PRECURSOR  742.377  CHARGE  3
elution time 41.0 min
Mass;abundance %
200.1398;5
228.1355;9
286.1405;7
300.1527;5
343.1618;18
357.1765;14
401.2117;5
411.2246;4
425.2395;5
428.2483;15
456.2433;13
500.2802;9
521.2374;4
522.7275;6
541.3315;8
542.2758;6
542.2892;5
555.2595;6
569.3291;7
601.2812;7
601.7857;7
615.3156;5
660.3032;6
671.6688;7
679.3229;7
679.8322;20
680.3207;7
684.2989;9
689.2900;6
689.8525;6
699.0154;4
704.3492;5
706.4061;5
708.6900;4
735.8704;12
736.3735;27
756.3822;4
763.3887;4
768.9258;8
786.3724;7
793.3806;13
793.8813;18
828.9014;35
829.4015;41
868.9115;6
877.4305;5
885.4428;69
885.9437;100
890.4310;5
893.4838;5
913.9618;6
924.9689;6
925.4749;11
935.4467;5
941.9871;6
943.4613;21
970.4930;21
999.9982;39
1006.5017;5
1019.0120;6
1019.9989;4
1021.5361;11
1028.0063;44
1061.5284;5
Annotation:
mz,ion
401.2117,y3
500.2802,y4
615.3156,y5
890.4310,y7
601.2812,y10^2+
679.3229,y12^2+
735.8704,y13^2+
793.3806,y14^2+
828.9014,y15^2+
885.4428,y16^2+
941.9871,y17^2+
970.4930,y18^2+
1028.0063,y19^2+
286.1405,b3
343.1618,b4
456.2433,b5
569.3291,b6
1019.0120,y19-18^2+
428.2483,a5
541.3315,a6
736.3735,p-18^3+
300.1527,int(LAD)
357.1765,int(ADLG)
601.7857,y10^2+ M+1
793.8813,y14^2+ M+1
829.4015,y15^2+ M+1
885.9437,y16^2+ M+1
Ranked matches:
  AVDGILADLGVSSHQFDVPER	high
PTMs: none | Theoretical neutral mass: 2224.1124 Da | Matched intensity: 65% | Precursor neutral mass: 2224.109 Da | Order not fixed by the main ion series: A1-V2, G10-V11, S12-H14, Q15-F16, P19-R21

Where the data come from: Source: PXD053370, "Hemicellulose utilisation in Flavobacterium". Organism: Flavobacterium sp. F52. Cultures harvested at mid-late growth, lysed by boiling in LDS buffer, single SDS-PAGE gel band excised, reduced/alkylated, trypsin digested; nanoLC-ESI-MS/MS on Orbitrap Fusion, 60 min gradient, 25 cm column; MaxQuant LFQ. Experimental condition: strain: DSM2064 (UW101); material: whole cells; medium: minimal A medium with xyloglucan. Peptides were generated by digestion with trypsin. Instrument used: Orbitrap Fusion.